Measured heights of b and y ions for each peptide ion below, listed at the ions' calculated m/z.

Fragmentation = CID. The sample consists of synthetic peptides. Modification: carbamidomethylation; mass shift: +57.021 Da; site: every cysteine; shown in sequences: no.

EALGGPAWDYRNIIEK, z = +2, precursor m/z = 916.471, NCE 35
	935.531/10000 y7
	851.949/7764 y15++
	759.889/7588 y13++
	816.431/5723 y14++
	1556.786/4543 b14
	1050.558/3828 y8
	702.867/3735 y11++
	1443.702/3167 b13
	897.410/3120 b9
	731.378/2786 y12++
	1236.637/2690 y9
	722.354/2607 b13++
	772.468/1787 y6
	1685.828/1750 b15
	1404.727/1696 y11
	389.239/1685 y3
	665.812/1517 b12++
	843.418/1312 b15++
	1216.575/1037 b11
	782.383/900 b8
	616.366/898 y5
	596.304/879 b7
	778.896/798 b14++
	276.155/782 y2
	1518.770/770 y13
	608.791/608 b11++
	1330.617/572 b12
	1461.749/561 y12
	654.341/415 y10++
	525.783/353 y8++
	502.324/316 y4
	428.214/284 b5
	1060.473/273 b10
	1307.674/224 y10
	371.193/150 b4
	1702.891/140 y15
	1631.854/118 y14
	314.171/105 b3

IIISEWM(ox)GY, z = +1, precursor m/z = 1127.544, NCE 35
	889.449/10000 b7
	572.217/7085 y4
	901.376/7036 y7
	946.470/6362 b8
	788.292/6040 y6
	742.413/4277 b6
	556.334/1240 b5
	386.138/1008 y3
	701.260/866 y5
	1014.460/323 y8
	340.259/264 b3
	427.292/126 b4

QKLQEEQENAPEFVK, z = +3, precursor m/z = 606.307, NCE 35
	619.345/10000 y5
	804.425/4829 y7
	498.303/3071 b4
	690.382/2996 y6
	780.881/2115 y13++
	933.468/2023 y8
	507.249/1736 b8++
	835.905/1387 b14++
	522.292/1271 y4
	310.176/1196 y5++
	660.309/1013 y11++
	531.267/832 y9++
	756.389/823 b6
	393.250/819 y3
	564.270/692 b9++
	370.245/647 b3
	724.339/501 y12++
	442.727/473 b7++
	786.370/461 b13++
	402.716/441 y7++
	884.447/420 b7
	246.181/415 y2
	467.237/388 y8++
	1061.526/379 y9
	627.346/363 b5
	599.789/325 b10++
	378.698/264 b6++
	345.695/261 y6++
	1013.490/218 b8
	844.928/215 y14++
	712.836/174 b12++
	257.161/139 b2
	1198.570/106 b10
	1127.533/38 b9
	648.315/35 b11++
	1190.569/34 y10
	1319.611/19 y11
	197.128/16 y3++
	314.177/10 b5++
	1424.665/3 b12

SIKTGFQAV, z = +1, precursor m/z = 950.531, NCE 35
	750.414/10000 y7
	833.452/9009 b8
	762.414/8662 b7
	634.356/4487 b6
	622.320/3013 y6
	487.287/1459 b5
	430.266/1168 b4
	464.250/372 y4
	329.218/346 b3
	863.499/317 y8
	521.272/139 y5
	317.182/120 y3

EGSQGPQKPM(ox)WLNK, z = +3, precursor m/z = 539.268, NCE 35
	607.821/10000 y10++
	579.310/5537 y9++
	530.784/3511 y8++
	466.755/2378 y7++
	402.707/1240 y6++
	804.407/670 y6
	459.183/507 b5
	671.850/405 y11++
	560.319/317 y4
	261.156/262 y2
	374.240/221 y3
	707.354/209 y5
	743.877/197 y13++
	678.324/192 b12++
	715.366/186 y12++
	735.346/165 b13++
	684.295/153 b7
	932.502/148 y7
	274.103/137 b3
	556.236/133 b6
	187.071/74 b2
	354.181/64 y5++
	812.390/40 b8
	909.442/36 b9

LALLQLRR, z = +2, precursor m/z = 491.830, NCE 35
	808.540/10000 b7
	175.119/5361 y1
	399.769/4521 y6++
	298.213/3977 b3
	185.128/3445 b2
	435.288/2861 y7++
	572.363/1906 y4
	343.227/1556 y5++
	444.304/1367 y3
	685.447/1262 y5
	539.355/870 b5
	411.297/870 b4
	331.220/585 y2
	798.531/508 y6
	652.439/491 b6
	286.685/307 y4++
	869.568/148 y7
	404.774/110 b7++

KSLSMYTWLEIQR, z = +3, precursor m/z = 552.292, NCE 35
	545.304/10000 y4
	658.388/4819 y5
	416.250/4558 b4
	416.262/4558 y3
	499.244/3848 b8++
	620.308/2891 b10++
	620.313/2891 y9++
	329.698/1914 y5++
	740.879/1798 b12++
	997.481/1772 b8
	422.737/1696 y6++
	811.402/1686 b7
	676.850/1671 b11++
	303.178/1471 y2
	710.354/1191 b6
	844.468/876 y6
	473.261/833 y7++
	175.119/631 y1
	406.205/523 b7++
	273.156/383 y4++
	1110.565/358 b9
	547.291/294 b5
	763.887/290 y12++
	1239.608/226 b10
	1239.619/226 y9
	663.829/188 y10++
	945.515/163 y7
	720.371/151 y11++
	1108.579/83 y8
	274.149/68 b5++
	216.134/61 b2
	355.681/50 b6++
	208.629/37 b4++
	208.634/37 y3++
	555.786/23 b9++
	1352.692/17 b11
	554.793/14 y8++
	165.113/10 b3++

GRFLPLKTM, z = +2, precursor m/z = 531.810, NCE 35
	812.514/10000 b7
	457.285/7100 b8++
	684.419/6528 b6
	251.106/3079 y2
	474.282/2815 b4
	589.338/1459 y5
	406.761/1107 b7++
	379.201/1065 y3
	702.422/417 y6
	571.335/389 b5
	361.198/345 b3
	492.285/249 y4
	295.173/182 y5++
	849.490/163 y7
	214.130/147 b2
	913.562/141 b8
	286.171/131 b5++
	342.713/82 b6++
	425.249/75 y7++
	150.058/55 y1
	351.715/29 y6++
	237.645/7 b4++

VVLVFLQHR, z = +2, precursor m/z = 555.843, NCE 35
	456.774/10000 y7++
	700.389/9277 y5
	799.457/5068 y6
	799.508/5068 b7
	312.178/4844 y2
	312.228/4844 b3
	912.541/4089 y7
	440.236/2362 y3
	506.309/2340 y8++
	199.144/2264 b2
	400.232/1993 y6++
	411.297/1593 b4
	350.698/1290 y5++
	936.567/1012 b8
	175.119/939 y1
	671.449/798 b6
	277.164/450 y4++
	553.320/48 y4
	558.365/11 b5

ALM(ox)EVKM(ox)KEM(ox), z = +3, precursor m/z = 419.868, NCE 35
	537.237/10000 y8++
	399.198/2106 y6++
	593.779/1281 y9++
	185.128/958 b2
	546.775/825 b9++
	463.720/765 y7++
	461.206/685 b4
	570.226/421 y4
	482.254/395 b8++
	166.053/285 y1
	349.664/237 y5++
	332.164/168 b3
	560.275/81 b5
	295.096/62 y2
	285.617/52 y4++
	423.191/41 y3
	698.321/38 y5
	344.689/37 b6++
	797.390/30 y6
	926.432/8 y7
	835.405/8 b7
	212.099/4 y3++

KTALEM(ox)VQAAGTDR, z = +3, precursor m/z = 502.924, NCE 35
	448.215/10000 y4
	530.279/8633 b10++
	459.242/6763 b8++
	590.289/6694 y6
	494.760/6499 b9++
	519.252/5957 y5
	789.417/2720 b7
	414.271/1671 b4
	690.349/1600 b6
	359.678/1334 y7++
	395.212/1272 b7++
	718.348/1260 y7
	558.790/1155 b11++
	391.194/1058 y3
	482.729/1008 y9++
	547.251/979 y10++
	543.314/856 b5
	345.678/751 b6++
	295.648/745 y6++
	409.212/712 y8++
	917.476/702 b8
	260.130/442 y5++
	639.311/335 y12++
	666.827/318 b13++
	988.513/314 b9
	689.835/284 y13++
	609.313/282 b12++
	290.146/263 y2
	175.119/210 y1
	817.416/185 y8
	230.150/114 b2
	301.187/110 b3
	272.160/86 b5++
	196.100/24 y3++
	224.611/9 y4++
	1059.550/8 b10

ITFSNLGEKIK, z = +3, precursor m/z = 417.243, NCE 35
	518.295/10000 y9++
	568.819/2313 y10++
	215.139/1161 b2
	574.356/886 y5
	444.761/301 y8++
	344.224/119 y6++
	517.334/80 y4
	563.282/71 b5
	388.292/50 y3
	401.245/50 y7++
	552.308/44 b10++
	287.682/28 y5++
	147.113/27 y1
	260.197/19 y2
	495.766/18 b9++
	990.525/17 b9
	687.440/13 y6
	194.650/12 y3++
	449.239/7 b4
	801.483/7 y7
	362.207/6 b3
	888.515/4 y8
	676.366/3 b6
	259.171/2 y4++
	862.430/1 b8
	733.388/1 b7

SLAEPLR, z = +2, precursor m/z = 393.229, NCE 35
	585.336/10000 y5
	201.123/3958 b2
	385.256/2125 y3
	288.203/1289 y2
	498.256/1221 b5
	514.298/1157 y4
	272.160/866 b3
	401.203/577 b4
	293.171/395 y5++
	175.119/322 y1
	349.713/300 y6++
	611.340/181 b6
	257.653/44 y4++
	698.420/8 y6

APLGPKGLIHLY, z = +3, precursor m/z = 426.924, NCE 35
	555.837/10000 y10++
	604.364/2570 y11++
	499.295/1941 y9++
	492.803/1692 b10++
	549.345/1053 b11++
	169.097/667 b2
	182.081/638 y1
	470.784/566 y8++
	295.165/542 y2
	545.308/389 y4
	282.181/355 b3
	564.350/242 b6
	715.414/233 y6
	358.211/208 y6++
	339.203/152 b4
	367.732/119 b8++
	432.224/85 y3
	311.190/72 b7++
	658.392/44 y5
	847.540/32 b9
	436.255/30 b5
	273.158/25 y4++
	734.456/19 b8
	621.372/19 b7
	997.583/8 y9
	940.561/8 y8
	843.509/4 y7
	984.599/3 b10